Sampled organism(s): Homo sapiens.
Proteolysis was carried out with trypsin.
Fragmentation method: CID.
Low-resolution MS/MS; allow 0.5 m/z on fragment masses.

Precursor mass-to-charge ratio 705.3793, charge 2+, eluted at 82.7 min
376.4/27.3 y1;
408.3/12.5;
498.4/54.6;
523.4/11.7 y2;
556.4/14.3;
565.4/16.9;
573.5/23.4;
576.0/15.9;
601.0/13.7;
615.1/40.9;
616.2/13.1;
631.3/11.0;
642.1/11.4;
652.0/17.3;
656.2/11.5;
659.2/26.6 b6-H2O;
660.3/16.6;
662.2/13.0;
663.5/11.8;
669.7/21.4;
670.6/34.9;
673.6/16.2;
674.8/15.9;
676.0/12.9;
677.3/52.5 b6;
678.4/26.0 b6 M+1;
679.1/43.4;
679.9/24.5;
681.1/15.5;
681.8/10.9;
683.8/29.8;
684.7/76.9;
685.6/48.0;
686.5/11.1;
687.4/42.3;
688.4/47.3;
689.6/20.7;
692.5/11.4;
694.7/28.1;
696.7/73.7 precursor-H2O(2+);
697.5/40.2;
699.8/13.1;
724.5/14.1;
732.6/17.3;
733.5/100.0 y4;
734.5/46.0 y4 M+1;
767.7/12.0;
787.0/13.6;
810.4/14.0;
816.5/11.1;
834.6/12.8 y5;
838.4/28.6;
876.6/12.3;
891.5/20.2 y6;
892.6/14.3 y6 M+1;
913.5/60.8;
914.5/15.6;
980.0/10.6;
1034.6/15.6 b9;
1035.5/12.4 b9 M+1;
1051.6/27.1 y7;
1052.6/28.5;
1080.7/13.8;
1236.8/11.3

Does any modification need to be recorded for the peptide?
Yep: carbamidomethylation on C1, carbamidomethylation on C4 and a TMT 6/10/11-plex tag on K10.

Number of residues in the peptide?
10 amino acid residues.

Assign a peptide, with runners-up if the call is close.
* C(+57.02)VVC(+57.02)GTPLFK(+229.16) - very high, 99%

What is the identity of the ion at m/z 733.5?
Ion y4 is the peak at m/z 733.5: the last 4 residues (PLFK), charge 1+.